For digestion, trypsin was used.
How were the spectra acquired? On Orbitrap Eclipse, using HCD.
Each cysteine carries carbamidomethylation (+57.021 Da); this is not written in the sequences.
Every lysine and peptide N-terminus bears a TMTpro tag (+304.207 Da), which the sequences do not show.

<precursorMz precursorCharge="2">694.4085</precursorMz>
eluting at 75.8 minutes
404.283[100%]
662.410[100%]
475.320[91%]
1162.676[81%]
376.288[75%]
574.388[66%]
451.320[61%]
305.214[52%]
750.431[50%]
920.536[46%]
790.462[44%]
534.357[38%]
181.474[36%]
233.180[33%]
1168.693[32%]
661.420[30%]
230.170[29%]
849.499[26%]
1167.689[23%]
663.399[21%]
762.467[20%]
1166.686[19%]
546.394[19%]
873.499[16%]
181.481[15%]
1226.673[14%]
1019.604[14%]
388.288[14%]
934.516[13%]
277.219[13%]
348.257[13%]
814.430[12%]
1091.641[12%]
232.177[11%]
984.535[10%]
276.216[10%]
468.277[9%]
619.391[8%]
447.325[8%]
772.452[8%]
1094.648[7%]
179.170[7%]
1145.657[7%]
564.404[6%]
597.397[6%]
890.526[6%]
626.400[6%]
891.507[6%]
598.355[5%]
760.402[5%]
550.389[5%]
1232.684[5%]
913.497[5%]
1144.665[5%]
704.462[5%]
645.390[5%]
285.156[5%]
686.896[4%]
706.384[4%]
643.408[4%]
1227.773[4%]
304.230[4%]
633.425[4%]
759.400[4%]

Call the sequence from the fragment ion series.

The precursor at m/z 694.4085, charge 2+, has a neutral mass of 1386.802 Da.

y-ion series, C-terminus onward, starting at 19.018 (water plus a proton):
y1 451.320: +432.302 = K(+304.21)
y2 598.355: +147.035 = M(+15.99)
y4 814.430: +216.075 = a gap consistent with D + T, or E + S
y5 913.497: +99.067 = V
y6 984.535: +71.038 = A
The whole peptide (MH+) lies 403.27 above the last y ion, matching V with the terminal +304.21

Start at 1.007 (a proton) and follow the b series from the N-terminus:
b1 404.283: +403.276 = V with the terminal +304.21
b2 475.320: +71.037 = A
b3 574.388: +99.068 = V
b4 661.420: +87.032 = S
b5 790.462: +129.042 = E
How far from the last b ion to MH+ minus water? 579.34 = a gap consistent with K(+304.21) + M(+15.99)

The peptide VAVSEM[+15.9949]K is the match, with a theoretical mass of 1386.804 Da.

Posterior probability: 99%
Fragment assignments: 305.21 [cleaved tag], 376.29 [a1], 404.28 [b1], 447.33 [a2], 451.32 [y1], 475.32 [b2], 534.36 [y2-CH4SO], 546.39 [a3], 574.39 [b3], 598.36 [y2], 633.43 [a4], 643.41 [b4-H2O], 661.42 [b4], 662.41 [prec-CH4SO++], 663.40 [y3-CH4SO], 750.43 [y4-CH4SO], 762.47 [a5], 772.45 [b5-H2O], 790.46 [b5], 814.43 [y4], 849.50 [y5-CH4SO], 873.50 [b6-CH4SO], 913.50 [y5], 920.54 [y6-CH4SO], 984.54 [y6]